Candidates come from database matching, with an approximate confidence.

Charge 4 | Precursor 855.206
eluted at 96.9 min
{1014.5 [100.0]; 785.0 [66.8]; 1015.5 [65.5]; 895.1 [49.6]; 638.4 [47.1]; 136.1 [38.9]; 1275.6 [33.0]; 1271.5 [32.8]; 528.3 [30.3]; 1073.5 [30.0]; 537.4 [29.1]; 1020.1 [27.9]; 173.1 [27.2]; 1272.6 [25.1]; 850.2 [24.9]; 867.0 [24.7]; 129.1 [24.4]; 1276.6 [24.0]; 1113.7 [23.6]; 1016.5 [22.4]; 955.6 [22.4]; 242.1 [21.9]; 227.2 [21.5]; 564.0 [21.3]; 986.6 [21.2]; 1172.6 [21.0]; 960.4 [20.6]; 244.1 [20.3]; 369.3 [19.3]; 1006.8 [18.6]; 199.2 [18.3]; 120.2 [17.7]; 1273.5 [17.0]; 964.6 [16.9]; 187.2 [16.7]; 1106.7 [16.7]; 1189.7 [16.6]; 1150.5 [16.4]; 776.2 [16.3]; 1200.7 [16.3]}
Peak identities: 1014.5 -> y9, 1113.7 -> y10, 1200.7 -> y11, 1271.5 -> y12, 785.0 -> y15++, 895.1 -> y17++, 986.6 -> b9, 1073.5 -> b10, 537.4 -> b10++, 1172.6 -> b11, 1275.6 -> b12, 638.4 -> b12++, 129.1 -> y1-H2O, 528.3 -> b5-H2O or b10-H2O++, 136.1 -> Imm-Y, 1272.6 -> y12 isotope, 1276.6 -> b12 isotope
Possible peptides:
* FLEGVRNVASVCLQIGYPTVASVPHSVINGYK (prob. 0.90)
Modifications: none | Theoretical neutral mass: 3416.7915 Da | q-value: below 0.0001 | Neutral mass: 3416.795 Da

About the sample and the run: organism=Xenopus laevis. Experimental condition: material: egg extract; extract: biotinylated H3.3 N-terminal tail peptide pull-down, streptavidin beads. The protein sample was treated with trypsin for digestion. For these measurements the instrument was Orbitrap Fusion and fragmentation was done by HCD. The fragment scans are low resolution (about ±0.5 m/z).